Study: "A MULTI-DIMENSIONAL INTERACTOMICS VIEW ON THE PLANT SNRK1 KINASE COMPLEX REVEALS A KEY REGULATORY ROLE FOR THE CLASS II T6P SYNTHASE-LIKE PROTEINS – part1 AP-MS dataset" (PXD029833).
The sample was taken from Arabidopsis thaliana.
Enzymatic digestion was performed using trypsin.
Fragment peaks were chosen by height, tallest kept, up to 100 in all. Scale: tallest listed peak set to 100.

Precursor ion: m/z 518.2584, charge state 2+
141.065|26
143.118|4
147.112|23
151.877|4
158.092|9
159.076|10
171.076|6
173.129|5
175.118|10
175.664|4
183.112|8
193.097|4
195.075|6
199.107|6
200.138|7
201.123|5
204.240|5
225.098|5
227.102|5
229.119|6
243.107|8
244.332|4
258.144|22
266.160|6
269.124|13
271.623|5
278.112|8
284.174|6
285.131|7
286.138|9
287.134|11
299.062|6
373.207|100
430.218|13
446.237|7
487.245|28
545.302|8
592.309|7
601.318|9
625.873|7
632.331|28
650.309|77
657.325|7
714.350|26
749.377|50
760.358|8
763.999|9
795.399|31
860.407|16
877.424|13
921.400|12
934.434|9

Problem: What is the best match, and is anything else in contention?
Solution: {"GTQVYNPEK": "confident"}

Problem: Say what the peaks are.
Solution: {"y3": 373.207, "y5": 650.309, "y6": 749.377, "y4": 487.245, "b2-18": 141.065, "y1": 147.112, "y2-18": 258.144, "y7-17": 860.407, "y7-18^2": 430.218, "b3-18": 269.124, "b3": 287.134, "b2": 159.076, "YN internal": 278.112, "b7": 760.358, "PE-28 internal": 199.107, "PE internal": 227.102}

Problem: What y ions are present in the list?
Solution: y1, y3, y4, y5 and y6.

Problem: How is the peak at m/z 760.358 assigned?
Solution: m/z 760.358 = b7; the first 7 residues (GTQVYNP), charge 1+.

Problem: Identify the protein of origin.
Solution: DExH-box ATP-dependent RNA helicase DExH12 (BRR2A, Q9SYP1), residues 854 to 862; it is shared, with other genes numbering 3.